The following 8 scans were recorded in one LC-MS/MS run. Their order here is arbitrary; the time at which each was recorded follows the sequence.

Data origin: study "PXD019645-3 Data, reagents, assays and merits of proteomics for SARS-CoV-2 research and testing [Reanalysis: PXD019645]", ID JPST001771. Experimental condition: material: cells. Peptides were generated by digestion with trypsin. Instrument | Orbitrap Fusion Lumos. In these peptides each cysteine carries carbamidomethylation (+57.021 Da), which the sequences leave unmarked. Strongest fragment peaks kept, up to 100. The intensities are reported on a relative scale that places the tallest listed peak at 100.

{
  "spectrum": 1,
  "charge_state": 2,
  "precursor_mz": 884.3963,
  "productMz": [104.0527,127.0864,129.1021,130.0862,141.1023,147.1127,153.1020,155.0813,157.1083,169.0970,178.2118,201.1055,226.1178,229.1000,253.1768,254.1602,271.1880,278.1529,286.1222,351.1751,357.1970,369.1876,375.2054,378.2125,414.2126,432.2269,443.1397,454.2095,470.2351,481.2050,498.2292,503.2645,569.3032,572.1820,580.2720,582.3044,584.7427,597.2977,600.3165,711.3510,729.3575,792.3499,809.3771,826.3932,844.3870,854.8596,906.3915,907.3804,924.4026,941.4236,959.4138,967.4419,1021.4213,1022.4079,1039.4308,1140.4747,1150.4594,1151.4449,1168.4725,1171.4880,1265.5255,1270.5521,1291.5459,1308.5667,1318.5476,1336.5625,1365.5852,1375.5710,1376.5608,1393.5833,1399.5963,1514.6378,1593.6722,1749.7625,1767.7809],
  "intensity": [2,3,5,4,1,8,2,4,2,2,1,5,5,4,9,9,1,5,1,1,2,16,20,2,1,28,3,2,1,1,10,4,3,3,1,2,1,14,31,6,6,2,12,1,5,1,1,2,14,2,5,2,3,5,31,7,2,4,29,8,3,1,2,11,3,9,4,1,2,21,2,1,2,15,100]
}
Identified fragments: 147.1127 is y1+ +K; 278.1529 is y2+ +M; 375.2054 is y3+ +P; 432.2269 is y4+ +G; 503.2645 is y5+ +A; 600.3165 is y6+ +P; 729.3575 is y7+ +E; 844.3870 is y8+ +D; 959.4138 is y9+ +D; 1171.4880 is y11+ +PD; 1270.5521 is y12+ +V; 1399.5963 is y13+ +E; 1514.6378 is y14+ +D; 254.1602 is b2+ +RP; 369.1876 is b3+ +D; 498.2292 is b4+ +E; 597.2977 is b5+ +V; 809.3771 is b7+ +PD; 924.4026 is b8+ +D; 1039.4308 is b9+ +D; 1168.4725 is b10+ +E; 584.7427 is b10++; 1265.5255 is b11+ +P; 1336.5625 is b12+ +A; 1393.5833 is b13+ +G; 129.1021 is y1-H2O+; 130.0862 is y1-NH3+; 357.1970 is y3-H2O+; 414.2126 is y4-H2O+; 711.3510 is y7-H2O+; 1593.6722 is y15-H2O+; 351.1751 is b3-H2O+; 481.2050 is b4-NH3+; 580.2720 is b5-NH3+; 792.3499 is b7-NH3+; 906.3915 is b8-H2O+; 907.3804 is b8-NH3+; 1021.4213 is b9-H2O+; 1022.4079 is b9-NH3+; 1150.4594 is b10-H2O+; 1151.4449 is b10-NH3+; 1318.5476 is b12-H2O+; 1375.5710 is b13-H2O+; 1376.5608 is b13-NH3+; 470.2351 is a4+; 569.3032 is a5+; 1140.4747 is a10+; 1308.5667 is a12+; 1365.5852 is a13+; 1767.7809 is parent+; 127.0864 is internal-GP-CO; 141.1023 is internal-PA-CO; 155.0813 is internal-GP; 169.0970 is internal-PA; 201.1055 is internal-PM-CO; 226.1178 is internal-PAG; 229.1000 is internal-PM; 286.1222 is internal-GPM; 443.1397 is internal-PDDD; 454.2095 is internal-PAGPM; 572.1820 is internal-PDDDE; 104.0527 is imm(M)
Interpretation: RPDEVPDDDEPAGPMK
Match confidence: 99%
RT: 6.1 min

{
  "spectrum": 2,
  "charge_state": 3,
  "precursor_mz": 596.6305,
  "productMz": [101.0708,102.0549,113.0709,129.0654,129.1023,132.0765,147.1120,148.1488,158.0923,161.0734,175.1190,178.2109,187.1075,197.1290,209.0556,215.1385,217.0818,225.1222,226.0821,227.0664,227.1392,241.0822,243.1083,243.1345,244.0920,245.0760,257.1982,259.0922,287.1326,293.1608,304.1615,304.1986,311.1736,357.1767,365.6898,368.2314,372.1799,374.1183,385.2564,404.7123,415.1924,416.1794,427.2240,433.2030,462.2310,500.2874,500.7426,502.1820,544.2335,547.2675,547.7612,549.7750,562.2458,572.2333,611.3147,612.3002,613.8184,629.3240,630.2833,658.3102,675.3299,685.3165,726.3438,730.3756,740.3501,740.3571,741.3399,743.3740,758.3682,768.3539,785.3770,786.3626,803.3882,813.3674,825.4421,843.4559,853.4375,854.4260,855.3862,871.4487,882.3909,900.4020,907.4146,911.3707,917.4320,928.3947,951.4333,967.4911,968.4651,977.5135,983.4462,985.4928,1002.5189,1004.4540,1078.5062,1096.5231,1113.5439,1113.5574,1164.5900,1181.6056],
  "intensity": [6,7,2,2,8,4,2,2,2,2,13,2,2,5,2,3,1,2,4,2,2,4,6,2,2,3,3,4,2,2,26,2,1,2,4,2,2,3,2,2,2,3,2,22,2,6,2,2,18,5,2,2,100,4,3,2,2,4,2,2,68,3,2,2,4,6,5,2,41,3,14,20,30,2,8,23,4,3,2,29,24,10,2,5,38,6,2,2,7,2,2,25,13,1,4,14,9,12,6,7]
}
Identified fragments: 175.1190 is y1+ +R; 304.1615 is y2+ +E; 433.2030 is y3+ +E; 562.2458 is y4+ +E; 675.3299 is y5+ +I; 803.3882 is y6+ +Q; 917.4320 is y7+ +N; 257.1982 is b2+ +KK; 129.1023 is b2++; 385.2564 is b3+ +Q; 500.2874 is b4+ +D; 629.3240 is b5+ +E; 758.3682 is b6+ +E; 871.4487 is b7+ +I; 985.4928 is b8+ +N; 1113.5574 is b9+ +Q; 613.8184 is b10++ +I; 158.0923 is y1-NH3+; 287.1326 is y2-NH3+; 415.1924 is y3-H2O+; 416.1794 is y3-NH3+; 544.2335 is y4-H2O+; 658.3102 is y5-NH3+; 785.3770 is y6-H2O+; 786.3626 is y6-NH3+; 900.4020 is y7-NH3+; 368.2314 is b3-NH3+; 611.3147 is b5-H2O+; 612.3002 is b5-NH3+; 740.3571 is b6-H2O+; 741.3399 is b6-NH3+; 853.4375 is b7-H2O+; 854.4260 is b7-NH3+; 427.2240 is b7-H2O++; 967.4911 is b8-H2O+; 968.4651 is b8-NH3+; 1096.5231 is b9-NH3+; 730.3756 is a6+; 843.4559 is a7+; 215.1385 is internal-EI-CO; 217.0818 is internal-DE-CO; 225.1222 is internal-EI-H2O; 227.0664 is internal-DE-H2O; 241.0822 is internal-EE-H2O; 243.1083 is internal-NQ; 243.1345 is internal-EI; 244.0920 is internal-QD; 245.0760 is internal-DE; 259.0922 is internal-EE; 357.1767 is internal-EIN; 374.1183 is internal-DEE; 101.0708 is imm(Q); 102.0549 is imm(E)
Interpretation: KKQDEEINQIEEER
Match confidence: 99%
RT: 4.9 min

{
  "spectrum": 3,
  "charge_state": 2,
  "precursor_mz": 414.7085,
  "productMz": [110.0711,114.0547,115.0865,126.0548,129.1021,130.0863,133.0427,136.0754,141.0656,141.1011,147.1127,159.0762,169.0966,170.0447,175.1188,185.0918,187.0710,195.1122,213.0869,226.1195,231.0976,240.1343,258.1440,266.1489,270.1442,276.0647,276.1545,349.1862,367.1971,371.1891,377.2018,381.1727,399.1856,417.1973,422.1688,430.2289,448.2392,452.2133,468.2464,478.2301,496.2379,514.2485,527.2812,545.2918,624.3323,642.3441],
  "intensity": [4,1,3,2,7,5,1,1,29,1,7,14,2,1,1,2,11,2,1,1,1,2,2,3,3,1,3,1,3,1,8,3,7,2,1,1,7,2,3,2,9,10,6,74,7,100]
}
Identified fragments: 147.1127 is y1+ +K; 276.1545 is y2+ +E; 377.2018 is y3+ +T; 448.2392 is y4+ +A; 545.2918 is y5+ +P; 642.3441 is y6+ +P; 187.0710 is b2+ +AD; 381.1727 is b4+ +PP; 452.2133 is b5+ +A; 129.1021 is y1-H2O+; 130.0863 is y1-NH3+; 258.1440 is y2-H2O+; 430.2289 is y4-H2O+; 527.2812 is y5-H2O+; 624.3323 is y6-H2O+; 159.0762 is a2+; 141.1011 is internal-PA-CO; 169.0966 is internal-PA; 185.0918 is internal-DP-CO; 195.1122 is internal-PP; 213.0869 is internal-DP; 231.0976 is internal-TE; 266.1489 is internal-PPA; 270.1442 is internal-PAT; 367.1971 is internal-PPAT; 399.1856 is internal-PATE; 496.2379 is internal-PPATE
Interpretation: ADPPATEK
Match confidence: 99%
RT: 2.7 min

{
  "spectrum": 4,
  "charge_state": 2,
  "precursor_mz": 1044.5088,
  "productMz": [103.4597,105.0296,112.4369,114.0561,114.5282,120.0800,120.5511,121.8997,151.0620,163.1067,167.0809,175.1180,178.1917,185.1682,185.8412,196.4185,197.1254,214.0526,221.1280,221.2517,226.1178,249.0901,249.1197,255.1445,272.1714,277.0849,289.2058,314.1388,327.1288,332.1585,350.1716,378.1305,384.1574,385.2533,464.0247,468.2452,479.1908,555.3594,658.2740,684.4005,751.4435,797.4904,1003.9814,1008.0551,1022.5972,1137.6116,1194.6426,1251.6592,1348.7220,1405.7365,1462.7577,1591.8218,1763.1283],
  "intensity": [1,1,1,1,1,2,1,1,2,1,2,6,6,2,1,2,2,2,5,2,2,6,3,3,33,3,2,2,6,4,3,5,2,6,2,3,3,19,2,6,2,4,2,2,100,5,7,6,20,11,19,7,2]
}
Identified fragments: 175.1180 is y1+ +R; 272.1714 is y2+ +P; 385.2533 is y3+ +I; 555.3594 is y5+ +GL; 684.4005 is y6+ +E; 797.4904 is y7+ +L; 1022.5972 is y9+ +PQ; 1137.6116 is y10+ +D; 1194.6426 is y11+ +G; 1251.6592 is y12+ +G; 1348.7220 is y13+ +P; 1405.7365 is y14+ +G; 1462.7577 is y15+ +G; 1591.8218 is y16+ +E; 249.1197 is b2+ +TF; 350.1716 is b3+ +T; 255.1445 is y2-NH3+; 332.1585 is b3-H2O+; 479.1908 is b4-H2O+; 221.1280 is a2+; 226.1178 is internal-PQ; 249.0901 is internal-TM(ox); 277.0849 is internal-M(ox)E; 327.1288 is internal-PGGD; 378.1305 is internal-TM(ox)E; 468.2452 is internal-PQLE; 120.0800 is imm(F)
Interpretation: TFTM(ox)EGGPGGDPQLEGLIPR
Match confidence: 99%
RT: 13.0 min

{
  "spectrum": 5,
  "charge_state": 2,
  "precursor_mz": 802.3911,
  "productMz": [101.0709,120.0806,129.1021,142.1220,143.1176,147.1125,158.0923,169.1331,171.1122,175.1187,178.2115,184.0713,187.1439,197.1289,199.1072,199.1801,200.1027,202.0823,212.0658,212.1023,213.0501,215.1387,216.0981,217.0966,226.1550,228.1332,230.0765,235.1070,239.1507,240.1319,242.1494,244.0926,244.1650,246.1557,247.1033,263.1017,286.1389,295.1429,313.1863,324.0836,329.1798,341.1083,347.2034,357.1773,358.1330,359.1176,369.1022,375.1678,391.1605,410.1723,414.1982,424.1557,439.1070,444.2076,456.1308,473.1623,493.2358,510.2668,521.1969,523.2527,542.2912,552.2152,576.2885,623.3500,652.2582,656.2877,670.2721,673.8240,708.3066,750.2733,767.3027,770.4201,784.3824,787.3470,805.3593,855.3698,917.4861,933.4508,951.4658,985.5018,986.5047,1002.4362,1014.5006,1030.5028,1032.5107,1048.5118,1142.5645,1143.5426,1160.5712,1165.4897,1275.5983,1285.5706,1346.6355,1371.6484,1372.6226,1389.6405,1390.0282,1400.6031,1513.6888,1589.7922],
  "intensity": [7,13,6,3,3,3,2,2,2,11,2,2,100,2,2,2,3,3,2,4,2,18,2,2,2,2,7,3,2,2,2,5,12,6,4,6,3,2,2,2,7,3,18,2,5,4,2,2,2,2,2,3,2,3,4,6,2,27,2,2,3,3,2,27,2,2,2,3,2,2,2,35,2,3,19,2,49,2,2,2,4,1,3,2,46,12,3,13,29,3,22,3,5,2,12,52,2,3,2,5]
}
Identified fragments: 175.1187 is y1+ +R; 246.1557 is y2+ +A; 347.2034 is y3+ +T; 510.2668 is y4+ +Y; 623.3500 is y5+ +L; 770.4201 is y6+ +F; 917.4861 is y7+ +F; 1032.5107 is y8+ +D; 1160.5712 is y9+ +Q; 1275.5983 is y10+ +D; 1389.6405 is y11+ +N; 215.1387 is b2+ +TI; 329.1798 is b3+ +N; 444.2076 is b4+ +D; 158.0923 is y1-NH3+; 493.2358 is y4-NH3+; 1014.5006 is y8-H2O+; 1142.5645 is y9-H2O+; 1143.5426 is y9-NH3+; 1372.6226 is y11-NH3+; 197.1289 is b2-H2O+; 670.2721 is b6-NH3+; 187.1439 is a2+; 202.0823 is internal-ND-CO; 216.0981 is internal-DQ-CO; 228.1332 is internal-IN; 230.0765 is internal-ND; 235.1070 is internal-DF-CO; 244.0926 is internal-DQ; 263.1017 is internal-DF; 295.1429 is internal-FF; 358.1330 is internal-NDQ; 359.1176 is internal-DQD; 391.1605 is internal-QDF; 410.1723 is internal-DFF; 473.1623 is internal-NDQD; 523.2527 is internal-DFFL; 101.0709 is imm(Q); 120.0806 is imm(F)
Interpretation: TINDQDFFLYTAR
Match confidence: 99%
RT: 13.0 min

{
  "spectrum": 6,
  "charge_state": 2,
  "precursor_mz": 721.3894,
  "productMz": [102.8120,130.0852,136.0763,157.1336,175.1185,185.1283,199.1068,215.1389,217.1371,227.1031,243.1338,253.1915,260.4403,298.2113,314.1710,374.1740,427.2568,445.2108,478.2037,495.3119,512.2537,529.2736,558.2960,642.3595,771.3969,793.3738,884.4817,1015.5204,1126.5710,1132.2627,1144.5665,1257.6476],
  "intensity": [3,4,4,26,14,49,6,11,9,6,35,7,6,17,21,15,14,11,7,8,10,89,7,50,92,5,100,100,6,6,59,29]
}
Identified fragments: 175.1185 is y1+ +R; 529.2736 is y4+ +PQE; 642.3595 is y5+ +L; 771.3969 is y6+ +E; 884.4817 is y7+ +L; 1015.5204 is y8+ +M; 1144.5665 is y9+ +E; 1257.6476 is y10+ +L; 185.1283 is b2+ +LA; 298.2113 is b3+ +L; 427.2568 is b4+ +E; 558.2960 is b5+ +M; 157.1336 is a2+; 215.1389 is internal-LE-CO; 243.1338 is internal-LE; 314.1710 is internal-ALE; 374.1740 is internal-LEM; 445.2108 is internal-ALEM
Interpretation: LALEMLELPQER
Match confidence: 99%
RT: 14.1 min

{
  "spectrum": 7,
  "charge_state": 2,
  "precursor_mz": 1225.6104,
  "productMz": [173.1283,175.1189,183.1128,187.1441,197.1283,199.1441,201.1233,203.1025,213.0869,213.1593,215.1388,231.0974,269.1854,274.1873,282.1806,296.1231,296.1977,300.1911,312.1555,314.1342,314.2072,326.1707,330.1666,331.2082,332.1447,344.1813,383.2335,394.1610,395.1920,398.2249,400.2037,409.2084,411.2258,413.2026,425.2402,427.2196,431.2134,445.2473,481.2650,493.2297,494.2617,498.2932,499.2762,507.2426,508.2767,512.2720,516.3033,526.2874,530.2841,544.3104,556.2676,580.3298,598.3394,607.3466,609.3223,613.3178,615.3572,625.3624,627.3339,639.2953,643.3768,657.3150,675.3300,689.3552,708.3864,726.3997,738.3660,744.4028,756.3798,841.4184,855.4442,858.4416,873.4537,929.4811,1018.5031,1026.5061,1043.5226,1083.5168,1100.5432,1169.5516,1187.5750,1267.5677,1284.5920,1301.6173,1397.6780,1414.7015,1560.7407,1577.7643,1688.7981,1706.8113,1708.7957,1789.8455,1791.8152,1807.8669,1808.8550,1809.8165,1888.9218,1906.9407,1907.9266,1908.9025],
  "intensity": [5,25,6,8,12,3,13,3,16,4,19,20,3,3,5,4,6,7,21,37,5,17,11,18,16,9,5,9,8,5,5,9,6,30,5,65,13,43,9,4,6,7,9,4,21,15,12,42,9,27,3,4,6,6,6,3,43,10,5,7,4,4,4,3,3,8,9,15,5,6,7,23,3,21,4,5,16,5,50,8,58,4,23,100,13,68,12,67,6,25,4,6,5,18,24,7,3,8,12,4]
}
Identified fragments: 175.1189 is y1+ +R; 274.1873 is y2+ +V; 331.2082 is y3+ +G; 445.2473 is y4+ +N; 615.3572 is y6+ +AV; 858.4416 is y8+ +NE; 929.4811 is y9+ +A; 1043.5226 is y10+ +N; 1100.5432 is y11+ +G; 1187.5750 is y12+ +S; 1301.6173 is y13+ +N; 1414.7015 is y14+ +L; 1577.7643 is y15+ +Y; 1807.8669 is y17+ +TE; 215.1388 is b2+ +LT; 344.1813 is b3+ +E; 873.4537 is b8+; 1706.8113 is b16+; 841.4184 is y8-NH3+; 1083.5168 is y11-NH3+; 1284.5920 is y13-NH3+; 1397.6780 is y14-NH3+; 1560.7407 is y15-NH3+; 1789.8455 is y17-H2O+; 197.1283 is b2-H2O+; 326.1707 is b3-H2O+; 427.2196 is b4-H2O+; 526.2874 is b5-H2O+; 726.3997 is b7-H2O+; 855.4442 is b8-H2O+; 1018.5031 is b9-H2O+; 1688.7981 is b16-H2O+; 187.1441 is a2+; 173.1283 is internal-TV-CO; 183.1128 is internal-TV-H2O; 199.1441 is internal-VV; 201.1233 is internal-TV; 203.1025 is internal-TE-CO; 213.0869 is internal-TE-H2O; 231.0974 is internal-TE; 282.1806 is internal-TVV-H2O; 300.1911 is internal-TVV; 312.1555 is internal-ETV-H2O; 314.1342 is internal-TET-H2O; 330.1666 is internal-ETV; 332.1447 is internal-TET; 394.1610 is internal-TEY; 431.2134 is internal-TETV; 493.2297 is internal-VTEY; 507.2426 is internal-TEYL; 1808.8550 is y17+ isotope
Interpretation: LTETVVTEYLNSGNANEAVNGVR
Match confidence: 99%
RT: 12.5 min

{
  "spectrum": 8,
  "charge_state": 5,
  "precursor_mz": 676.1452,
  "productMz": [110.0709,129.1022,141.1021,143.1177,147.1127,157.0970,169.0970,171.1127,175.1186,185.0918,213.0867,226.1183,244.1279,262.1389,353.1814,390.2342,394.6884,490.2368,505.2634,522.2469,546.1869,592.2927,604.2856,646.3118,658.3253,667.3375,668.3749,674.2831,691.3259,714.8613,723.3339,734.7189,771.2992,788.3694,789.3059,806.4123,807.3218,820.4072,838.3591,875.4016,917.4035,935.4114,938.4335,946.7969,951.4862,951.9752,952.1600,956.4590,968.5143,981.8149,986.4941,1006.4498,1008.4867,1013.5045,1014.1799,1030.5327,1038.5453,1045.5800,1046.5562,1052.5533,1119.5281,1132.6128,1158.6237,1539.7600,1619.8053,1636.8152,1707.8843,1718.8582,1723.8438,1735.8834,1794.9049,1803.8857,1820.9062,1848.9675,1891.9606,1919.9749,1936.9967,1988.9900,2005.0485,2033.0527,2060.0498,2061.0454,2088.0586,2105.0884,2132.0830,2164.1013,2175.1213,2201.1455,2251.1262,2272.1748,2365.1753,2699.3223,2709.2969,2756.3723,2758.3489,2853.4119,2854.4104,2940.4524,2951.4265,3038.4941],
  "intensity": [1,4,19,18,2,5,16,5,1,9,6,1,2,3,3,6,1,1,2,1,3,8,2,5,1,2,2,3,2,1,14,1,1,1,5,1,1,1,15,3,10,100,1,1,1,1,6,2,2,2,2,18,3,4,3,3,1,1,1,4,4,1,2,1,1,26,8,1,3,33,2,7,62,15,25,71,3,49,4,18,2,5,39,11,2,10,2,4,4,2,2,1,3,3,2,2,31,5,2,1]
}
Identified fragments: 147.1127 is y1+ +K; 262.1389 is y2+ +D; 390.2342 is y3+ +K; 505.2634 is y4+ +D; 592.2927 is y5+ +S; 723.3339 is y6+ +M; 838.3591 is y7+ +D; 935.4114 is y8+ +P; 1006.4498 is y9+ +A; 1119.5281 is y10+ +L; 806.4123 is y16++; 2164.1013 is y21+; 2251.1262 is y22+ +S; 2365.1753 is y23+ +N; 2854.4104 is y28+; 3038.4941 is y30+ +PS; 1013.5045 is y30+++; 171.1127 is b2+ +AV; 129.1022 is y1-H2O+; 244.1279 is y2-H2O+; 917.4035 is y8-H2O+; 143.1177 is a2+; 141.1021 is internal-PA-CO; 157.0970 is internal-GV; 169.0970 is internal-PA; 185.0918 is internal-PS; 213.0867 is internal-PD; 353.1814 is internal-PAPS; 490.2368 is internal-PGPTH; 546.1869 is internal-PDMSD; 604.2856 is internal-PGPTHN; 674.2831 is internal-PDMSDK; 110.0709 is imm(H)
Interpretation: AVPAPSPGPTHNSPELGRPPAAGVLAPDMSDKDK
Match confidence: 99%
RT: 8.7 min